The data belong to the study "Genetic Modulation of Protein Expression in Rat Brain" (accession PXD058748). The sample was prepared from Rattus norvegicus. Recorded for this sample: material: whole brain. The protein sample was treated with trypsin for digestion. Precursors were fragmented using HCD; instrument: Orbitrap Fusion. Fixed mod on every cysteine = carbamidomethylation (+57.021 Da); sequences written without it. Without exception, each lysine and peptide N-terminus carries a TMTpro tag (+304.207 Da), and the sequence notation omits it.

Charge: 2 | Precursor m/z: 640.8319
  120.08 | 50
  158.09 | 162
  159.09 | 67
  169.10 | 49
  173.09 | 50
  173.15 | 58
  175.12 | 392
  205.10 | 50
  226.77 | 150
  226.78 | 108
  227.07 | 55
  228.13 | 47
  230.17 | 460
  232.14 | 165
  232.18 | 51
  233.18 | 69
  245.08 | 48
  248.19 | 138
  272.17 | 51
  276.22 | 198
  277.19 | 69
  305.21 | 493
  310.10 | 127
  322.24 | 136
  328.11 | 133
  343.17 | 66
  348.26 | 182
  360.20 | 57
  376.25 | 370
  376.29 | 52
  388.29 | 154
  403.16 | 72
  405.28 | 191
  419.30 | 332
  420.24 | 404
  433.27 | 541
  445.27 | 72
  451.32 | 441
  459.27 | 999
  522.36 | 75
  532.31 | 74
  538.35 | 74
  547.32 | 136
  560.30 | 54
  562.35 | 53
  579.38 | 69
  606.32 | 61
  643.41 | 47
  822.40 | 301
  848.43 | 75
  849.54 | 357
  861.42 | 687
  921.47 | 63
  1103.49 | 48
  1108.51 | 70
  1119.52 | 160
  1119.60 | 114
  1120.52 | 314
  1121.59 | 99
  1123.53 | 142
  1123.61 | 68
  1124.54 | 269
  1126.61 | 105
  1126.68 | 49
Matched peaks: y1 at 175.12, y2 at 232.14, y3 at 360.20, y4 at 459.27, y7 at 861.42, b1 at 420.24, b2 at 606.32, b4 at 822.40, b5 at 921.47, y1-17 at 158.09, y3-17 at 343.17, int(WTD) at 403.16, imm W at 159.09, whole tag at 305.21
Best hit: DWTDVQGR
Reliability: very strong, 99%
Modifications: only the fixed ones | Molecular formula: C49[13C]7H86N14[15N]2O18 | Cleavages seen: 6 of 7 | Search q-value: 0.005 | From protein: DNA repair protein XRCC4 (Xrcc4, A0A8I5Y5Z6) | Position in protein: 173-180 | Protein's organism: Rattus norvegicus | Neutral mass: 1279.649 Da